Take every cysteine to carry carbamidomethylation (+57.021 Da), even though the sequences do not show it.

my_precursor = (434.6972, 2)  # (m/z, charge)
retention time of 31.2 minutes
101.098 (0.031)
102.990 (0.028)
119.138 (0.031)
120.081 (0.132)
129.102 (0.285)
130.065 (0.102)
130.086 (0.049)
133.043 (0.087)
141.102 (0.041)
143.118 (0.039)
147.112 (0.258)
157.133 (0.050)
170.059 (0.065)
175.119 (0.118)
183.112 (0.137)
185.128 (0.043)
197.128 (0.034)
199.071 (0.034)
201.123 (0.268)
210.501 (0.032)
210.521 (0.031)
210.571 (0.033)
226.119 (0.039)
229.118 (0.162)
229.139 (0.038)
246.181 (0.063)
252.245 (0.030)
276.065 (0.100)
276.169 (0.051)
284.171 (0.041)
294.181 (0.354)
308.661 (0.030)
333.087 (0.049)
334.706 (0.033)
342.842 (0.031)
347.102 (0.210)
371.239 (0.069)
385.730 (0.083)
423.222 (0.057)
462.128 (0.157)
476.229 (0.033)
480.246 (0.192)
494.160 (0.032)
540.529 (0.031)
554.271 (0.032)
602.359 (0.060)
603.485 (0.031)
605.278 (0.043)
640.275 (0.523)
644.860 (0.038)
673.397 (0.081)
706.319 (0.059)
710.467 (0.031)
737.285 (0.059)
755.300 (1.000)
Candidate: IDCGEFK, probability 99%
Mods: only the fixed ones
Cleavages seen: 6 of 6
Stretches of unproven order: none
Marked peaks: 755.30 [y6], 640.28 [y5], 294.18 [y2], 129.10 [y1-H2O], 201.12 [a2], 147.11 [y1], 347.10 [CGE internal], 480.25 [y4], 229.12 [b2], 462.13 [DCGE internal], 120.08 [imm. F], 276.07 [DC internal], 133.04 [imm. C(cam)], 737.29 [y6-H2O], 423.22 [y3], 276.17 [y2-H2O], 333.09 [DCG internal], 130.09 [y1-NH3]

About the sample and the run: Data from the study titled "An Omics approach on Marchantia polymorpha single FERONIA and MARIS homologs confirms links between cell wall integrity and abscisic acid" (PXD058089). The analysed material came from Marchantia polymorpha. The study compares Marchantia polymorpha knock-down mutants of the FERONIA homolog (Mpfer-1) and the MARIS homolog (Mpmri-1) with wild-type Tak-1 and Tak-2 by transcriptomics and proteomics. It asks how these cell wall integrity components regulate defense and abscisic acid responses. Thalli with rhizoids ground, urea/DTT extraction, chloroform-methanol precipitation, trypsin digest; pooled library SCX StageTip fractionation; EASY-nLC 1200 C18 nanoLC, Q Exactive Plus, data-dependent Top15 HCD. Protein cleavage by trypsin. Fragmentation by HCD; spectra measured on Q Exactive Plus.